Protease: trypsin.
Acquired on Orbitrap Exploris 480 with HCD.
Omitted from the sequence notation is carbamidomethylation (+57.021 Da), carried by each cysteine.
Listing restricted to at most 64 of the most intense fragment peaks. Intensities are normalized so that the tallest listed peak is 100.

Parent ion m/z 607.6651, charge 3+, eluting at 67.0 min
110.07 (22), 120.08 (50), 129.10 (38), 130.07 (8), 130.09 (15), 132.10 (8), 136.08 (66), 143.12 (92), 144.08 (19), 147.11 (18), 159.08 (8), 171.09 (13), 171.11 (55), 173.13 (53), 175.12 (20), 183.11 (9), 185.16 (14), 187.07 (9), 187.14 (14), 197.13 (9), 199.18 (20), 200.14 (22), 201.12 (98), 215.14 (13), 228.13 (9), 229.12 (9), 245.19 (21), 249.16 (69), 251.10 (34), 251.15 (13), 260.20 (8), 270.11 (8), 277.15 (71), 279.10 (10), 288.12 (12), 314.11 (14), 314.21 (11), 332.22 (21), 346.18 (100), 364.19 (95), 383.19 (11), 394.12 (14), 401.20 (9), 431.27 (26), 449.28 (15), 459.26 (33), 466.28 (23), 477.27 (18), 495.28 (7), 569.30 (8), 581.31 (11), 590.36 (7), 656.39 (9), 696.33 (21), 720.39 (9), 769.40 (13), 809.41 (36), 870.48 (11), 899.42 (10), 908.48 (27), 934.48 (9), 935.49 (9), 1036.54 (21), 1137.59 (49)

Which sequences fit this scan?
AVLGETITQVIDDYRK
Posterior probability: 99%

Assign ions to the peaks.
129.10 y1-H2O, 130.09 y1-NH3, 136.08 Imm-Y, 143.12 a2, 147.11 y1, 171.11 b2, 270.11 internal GET-H2O, 288.12 internal GET, 394.12 internal DDY, 401.20 internal LGET, 466.28 y3, 569.30 y9²⁺, 581.31 y4, 696.33 y5, 769.40 y13²⁺, 809.41 y6, 908.48 y7, 1036.54 y8, 1137.59 y9

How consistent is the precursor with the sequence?
Theory gives m/z 607.6633; the error is then +3.0 ppm.

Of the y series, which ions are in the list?
y1, y3, y4, y5, y6, y7, y8, y9 and y13.

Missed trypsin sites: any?
The missed-cleavage count is 1, with no cut after R15.

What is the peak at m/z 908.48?
m/z 908.48 corresponds to y7, i.e. the last 7 residues (VIDDYRK), charge 1+.